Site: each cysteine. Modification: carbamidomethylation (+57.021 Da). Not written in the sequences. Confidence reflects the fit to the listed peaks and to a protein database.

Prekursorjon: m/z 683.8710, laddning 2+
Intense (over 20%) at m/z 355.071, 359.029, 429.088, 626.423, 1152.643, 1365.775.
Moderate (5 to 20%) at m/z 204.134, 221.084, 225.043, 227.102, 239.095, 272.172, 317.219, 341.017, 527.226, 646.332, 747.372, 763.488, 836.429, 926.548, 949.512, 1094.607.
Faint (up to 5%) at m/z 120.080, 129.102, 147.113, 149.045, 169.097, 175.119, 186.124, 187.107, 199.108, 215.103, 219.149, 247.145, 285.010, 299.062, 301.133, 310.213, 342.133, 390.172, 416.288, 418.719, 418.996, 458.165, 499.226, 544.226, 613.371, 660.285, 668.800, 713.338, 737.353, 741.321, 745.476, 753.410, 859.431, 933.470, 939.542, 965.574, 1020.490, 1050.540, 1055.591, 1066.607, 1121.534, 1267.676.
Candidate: VDPEYHPLVIGK, secure
Modified residues: none
Formula: C64H99N15O18
Calculated mass: 1365.7293 Da
Precursor error: -1.3 ppm
Intensity explained: 32%
Cleavages seen: 10 of 11
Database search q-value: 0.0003
Observed mass: 1365.727 Da
Order not fixed by the main ion series: P7-L8
Matched peaks: 129.102 y1-H2O, 147.113 y1, 186.124 y2-H2O, 187.107 a2, 204.134 y2, 215.103 b2, 310.213 int(PLV), 317.219 y3, 342.133 int(DPE), 416.288 y4, 527.226 int(PEYH), 626.423 y6, 741.321 b6, 763.488 y7, 926.548 y8, 1055.591 y9, 1152.643 y10, 1267.676 y11

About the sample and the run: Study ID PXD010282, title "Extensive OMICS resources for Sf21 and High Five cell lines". The study covers Spodoptera frugiperda and Trichoplusia ni. The sample: strain: High Five; material: cells; extract: tryptic peptides, high pH reversed-phase prefractionated; method: MaxQuant Andromeda peak list, HCD FTMS. Proteins were subjected to digestion with trypsin. Charge deconvolution was applied to those fragments whose charge was readable.